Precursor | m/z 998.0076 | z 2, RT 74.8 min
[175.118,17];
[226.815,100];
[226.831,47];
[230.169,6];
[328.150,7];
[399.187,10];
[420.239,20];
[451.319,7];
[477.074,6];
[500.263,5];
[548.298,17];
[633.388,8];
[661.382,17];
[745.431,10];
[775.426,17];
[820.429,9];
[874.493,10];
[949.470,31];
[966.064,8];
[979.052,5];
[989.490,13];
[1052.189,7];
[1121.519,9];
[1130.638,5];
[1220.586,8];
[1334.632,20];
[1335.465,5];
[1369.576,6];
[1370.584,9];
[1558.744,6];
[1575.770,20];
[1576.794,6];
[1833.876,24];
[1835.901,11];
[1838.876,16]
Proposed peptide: [TMTpro]-DQINVGDEFAQAIDR (almost certain, 99%)
Modified residues: a TMTpro tag on the N-terminus; Chemical formula: C79[13C]7H136N22[15N]2O30; Error: -1.2 ppm; Cleavages seen: 8 of 14; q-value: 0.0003; Protein's organism: Bdellovibrio bacteriovorus
Ion assignments:
175.12: y1
420.24: b1
548.30: b2
633.39: a3
661.38: b3
775.43: b4
820.43: y7
874.49: b5
949.47: y8
989.49: precursor-NH3 2+
1121.52: y10
1220.59: y11
1334.63: y12
1558.74: y14-NH3
1575.77: y14

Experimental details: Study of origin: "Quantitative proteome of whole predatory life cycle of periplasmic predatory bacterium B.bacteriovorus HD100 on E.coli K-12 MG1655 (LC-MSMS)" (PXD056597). organism=Bdellovibrio bacteriovorus HD100. Sample conditions: strain: HD100 and K-12 MG1655; material: cell pellet; genotype: wild type; medium: Ca/HEPES buffer. Cleavage enzyme: trypsin. Spectra from Orbitrap Fusion Lumos.